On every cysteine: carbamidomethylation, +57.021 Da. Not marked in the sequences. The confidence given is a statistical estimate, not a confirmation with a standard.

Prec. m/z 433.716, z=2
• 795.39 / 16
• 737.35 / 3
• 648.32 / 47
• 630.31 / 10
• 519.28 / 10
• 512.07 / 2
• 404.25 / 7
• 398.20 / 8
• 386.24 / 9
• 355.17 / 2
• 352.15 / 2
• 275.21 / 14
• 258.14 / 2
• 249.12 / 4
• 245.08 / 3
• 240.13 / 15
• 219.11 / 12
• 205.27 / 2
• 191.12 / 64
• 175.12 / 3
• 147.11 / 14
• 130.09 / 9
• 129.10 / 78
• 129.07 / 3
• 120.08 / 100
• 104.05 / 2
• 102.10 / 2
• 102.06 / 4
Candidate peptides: {"AFEDEKK": "99%"}
Calculated mass: 865.4181 Da; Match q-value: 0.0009; Protein's organism: Homo sapiens; Precursor neutral mass: 865.417 Da; Residues whose order the peaks leave open: none
Fragment assignments: {"imm F": 120.08, "y1-H2O": 129.10, "a2": 191.12, "y5": 648.32, "y6": 795.39, "int EK-H2O": 240.13, "y1": 147.11, "y2": 275.21, "b2": 219.11, "y4": 519.28, "y5-H2O": 630.31, "y1-NH3": 130.09, "y3-H2O": 386.24, "y6++": 398.20, "y3": 404.25, "imm E": 102.06, "int ED": 245.08, "int EK": 258.14, "b6-NH3++": 352.15}

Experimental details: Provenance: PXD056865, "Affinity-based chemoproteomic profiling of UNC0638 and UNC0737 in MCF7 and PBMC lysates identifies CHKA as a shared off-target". The sample analysed here came from Homo sapiens. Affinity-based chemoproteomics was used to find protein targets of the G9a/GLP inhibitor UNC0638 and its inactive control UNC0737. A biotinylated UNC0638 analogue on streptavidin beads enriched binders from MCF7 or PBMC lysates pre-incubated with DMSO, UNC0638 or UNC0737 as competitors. Experimental condition: strain: peripheral blood mononuclear cells; material: whole cell lysate; extract: affinity pull-down on immobilised UNC0965 (biotinylated UNC0638). Cleaved with trypsin. Instrument of acquisition: Q Exactive. The software merged each recognised isotope cluster into one peak at charge 1.